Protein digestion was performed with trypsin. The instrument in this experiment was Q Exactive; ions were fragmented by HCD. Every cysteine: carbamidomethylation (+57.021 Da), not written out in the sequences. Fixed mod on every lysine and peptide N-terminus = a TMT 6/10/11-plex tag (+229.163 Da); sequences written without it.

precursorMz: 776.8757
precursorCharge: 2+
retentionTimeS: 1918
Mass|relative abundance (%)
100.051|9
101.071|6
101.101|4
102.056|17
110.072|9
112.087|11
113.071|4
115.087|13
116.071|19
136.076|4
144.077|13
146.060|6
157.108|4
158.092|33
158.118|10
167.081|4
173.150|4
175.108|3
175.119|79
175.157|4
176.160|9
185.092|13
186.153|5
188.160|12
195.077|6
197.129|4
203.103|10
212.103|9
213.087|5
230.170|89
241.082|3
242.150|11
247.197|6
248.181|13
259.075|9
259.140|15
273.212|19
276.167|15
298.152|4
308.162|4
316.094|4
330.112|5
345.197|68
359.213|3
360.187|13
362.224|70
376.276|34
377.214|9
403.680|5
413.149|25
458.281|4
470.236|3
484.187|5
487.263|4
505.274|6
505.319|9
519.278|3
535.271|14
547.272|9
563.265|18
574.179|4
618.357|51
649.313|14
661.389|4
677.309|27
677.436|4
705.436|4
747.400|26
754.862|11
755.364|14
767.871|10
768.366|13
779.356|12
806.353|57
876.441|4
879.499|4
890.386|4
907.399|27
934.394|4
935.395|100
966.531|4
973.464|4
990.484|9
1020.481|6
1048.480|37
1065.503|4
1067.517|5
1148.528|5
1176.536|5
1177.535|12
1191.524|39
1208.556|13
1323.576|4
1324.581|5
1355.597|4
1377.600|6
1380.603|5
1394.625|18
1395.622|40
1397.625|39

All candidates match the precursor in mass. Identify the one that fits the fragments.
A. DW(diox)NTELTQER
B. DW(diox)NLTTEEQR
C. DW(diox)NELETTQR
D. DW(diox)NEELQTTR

Select D (DW(diox)NEELQTTR). Number of matched b and y ions: 9 for A, 7 for B, 11 for C and 16 for D.

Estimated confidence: probable
Fragment annotation: 101.07 imm. Q | 102.06 imm. E | 112.09 imm. R-NH3 | 157.11 y1-H2O | 158.09 y1-NH3 | 175.11 int(TT-CO) | 175.12 y1 | 185.09 int(TT-H2O) | 203.10 int(TT) | 230.17 intact tag | 242.15 int(LQ) | 259.14 y2-NH3 | 276.17 y2 | 345.20 b1 | 360.19 y3-NH3 | 377.21 y3 | 487.26 y4-H2O | 505.27 y4 | 535.27 a2 | 563.27 b2 | 618.36 y5 | 649.31 a3 | 677.31 b3 | 747.40 y6 | 767.87 precursor-H2O++ | 768.37 precursor-NH3++ | 806.35 b4 | 876.44 y7 | 907.40 a5 | 935.40 b5 | 973.46 y8-NH3 | 990.48 y8 | 1020.48 a6 | 1048.48 b6 | 1176.54 b7 | 1191.52 y9-NH3 | 1208.56 y9